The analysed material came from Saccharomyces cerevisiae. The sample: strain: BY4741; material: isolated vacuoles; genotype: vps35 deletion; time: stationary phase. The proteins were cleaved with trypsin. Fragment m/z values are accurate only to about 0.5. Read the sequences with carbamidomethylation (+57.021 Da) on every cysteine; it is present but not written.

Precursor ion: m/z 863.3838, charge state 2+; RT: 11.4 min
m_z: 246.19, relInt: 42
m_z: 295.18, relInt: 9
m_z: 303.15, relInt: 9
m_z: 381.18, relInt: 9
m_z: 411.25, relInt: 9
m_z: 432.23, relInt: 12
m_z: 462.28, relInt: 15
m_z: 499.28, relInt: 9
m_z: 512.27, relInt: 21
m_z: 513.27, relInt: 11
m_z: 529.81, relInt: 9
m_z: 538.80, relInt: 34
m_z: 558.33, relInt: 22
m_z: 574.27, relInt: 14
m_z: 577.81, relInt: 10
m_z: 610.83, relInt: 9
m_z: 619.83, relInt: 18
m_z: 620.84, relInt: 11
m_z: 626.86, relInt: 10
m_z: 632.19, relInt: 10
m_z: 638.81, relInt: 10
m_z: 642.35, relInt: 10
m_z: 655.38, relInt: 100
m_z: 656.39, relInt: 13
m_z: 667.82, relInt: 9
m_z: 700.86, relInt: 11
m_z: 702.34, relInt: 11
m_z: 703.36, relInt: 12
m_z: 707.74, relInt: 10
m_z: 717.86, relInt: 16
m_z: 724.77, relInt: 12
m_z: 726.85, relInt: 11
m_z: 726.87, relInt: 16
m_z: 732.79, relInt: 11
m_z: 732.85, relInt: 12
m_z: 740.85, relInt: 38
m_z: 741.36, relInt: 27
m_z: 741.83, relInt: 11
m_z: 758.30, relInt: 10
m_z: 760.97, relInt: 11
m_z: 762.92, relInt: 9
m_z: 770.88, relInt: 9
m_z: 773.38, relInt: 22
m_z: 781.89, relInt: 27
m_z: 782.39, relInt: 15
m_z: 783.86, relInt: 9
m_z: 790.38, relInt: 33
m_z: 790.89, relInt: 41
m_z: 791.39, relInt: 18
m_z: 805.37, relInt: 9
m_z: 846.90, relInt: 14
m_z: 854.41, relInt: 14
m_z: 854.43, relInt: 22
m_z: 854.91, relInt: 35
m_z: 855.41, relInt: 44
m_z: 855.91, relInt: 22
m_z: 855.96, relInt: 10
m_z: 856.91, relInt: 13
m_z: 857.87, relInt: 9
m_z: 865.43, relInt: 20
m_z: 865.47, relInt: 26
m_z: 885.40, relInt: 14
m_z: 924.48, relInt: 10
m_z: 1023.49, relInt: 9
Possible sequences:
1) WSGENTQHMPPSQVQ (very likely)
PTMs: none
Elemental formula: C73H108N22O25S
Explained intensity: 29%
Protein match: Uncharacterized transporter YBR287W (YBR287W, P38355)
Position in protein: 179-193
Termini: one end was not made by the enzyme
Order taken from the database: W1-S2, G3-N5, T6-M9, P11-Q13
Peak identities: y2 or a2 246.19, a3 303.15, a4 432.23, y5 558.33, b5 574.27, y6 655.38, y6 M+1 656.39, y13++ 726.87, b13++ 740.85, b14++ 790.38, precursor-H2O++ 854.43